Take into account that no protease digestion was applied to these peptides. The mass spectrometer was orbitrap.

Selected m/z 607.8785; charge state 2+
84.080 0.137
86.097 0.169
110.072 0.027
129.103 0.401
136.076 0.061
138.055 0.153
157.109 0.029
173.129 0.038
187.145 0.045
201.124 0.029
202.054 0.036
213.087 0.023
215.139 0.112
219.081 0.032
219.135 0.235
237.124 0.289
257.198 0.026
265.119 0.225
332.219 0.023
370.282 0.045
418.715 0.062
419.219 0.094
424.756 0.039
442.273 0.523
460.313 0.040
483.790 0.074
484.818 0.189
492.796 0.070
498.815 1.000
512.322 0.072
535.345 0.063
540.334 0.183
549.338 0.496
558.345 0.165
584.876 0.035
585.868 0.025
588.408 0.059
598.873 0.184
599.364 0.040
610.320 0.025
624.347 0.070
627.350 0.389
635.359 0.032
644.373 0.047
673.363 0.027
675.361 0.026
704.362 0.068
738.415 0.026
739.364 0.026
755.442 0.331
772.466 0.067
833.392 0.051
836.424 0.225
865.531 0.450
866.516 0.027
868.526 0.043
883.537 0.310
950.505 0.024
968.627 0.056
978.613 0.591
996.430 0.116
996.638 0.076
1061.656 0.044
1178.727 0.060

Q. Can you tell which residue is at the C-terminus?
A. V = valine.

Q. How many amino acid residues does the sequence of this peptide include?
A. Peptide length = 10 residues.

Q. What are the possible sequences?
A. RLLEDKKITV (prob. 99%)

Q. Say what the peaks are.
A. {"imm. K-NH3": 84.080, "imm. L/I": 86.097, "int. IT-CO": 187.145, "y2-H2O": 201.124, "int. IT": 215.139, "y2": 219.135, "int. KK": 257.198, "y3": 332.219, "int. KKI": 370.282, "b7^2": 442.273, "y4": 460.313, "b8^2": 498.815, "b4": 512.322, "b9-H2O^2": 540.334, "b9^2": 549.338, "y5": 588.408, "precursor-H2O^2": 598.873, "precursor-NH3^2": 599.364, "b5-NH3": 610.320, "b5": 627.350, "b6-NH3": 738.415, "b6": 755.442, "b7-H2O": 865.531, "b7-NH3": 866.516, "b7": 883.537, "b8-H2O": 978.613}

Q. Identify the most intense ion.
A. The peak at m/z 498.815 belongs to b8^2, i.e. the first 8 residues (RLLEDKKI), charge 2+.

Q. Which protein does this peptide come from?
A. Mucosa-associated lymphoid tissue lymphoma translocation protein 1 (MALT1, Q9UDY8), residues 518 to 527.

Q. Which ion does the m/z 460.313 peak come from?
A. The peak at m/z 460.313 is the ion y4, which here means the last 4 residues (KITV), charge 1+.

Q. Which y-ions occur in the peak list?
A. y2, y3, y4 and y5.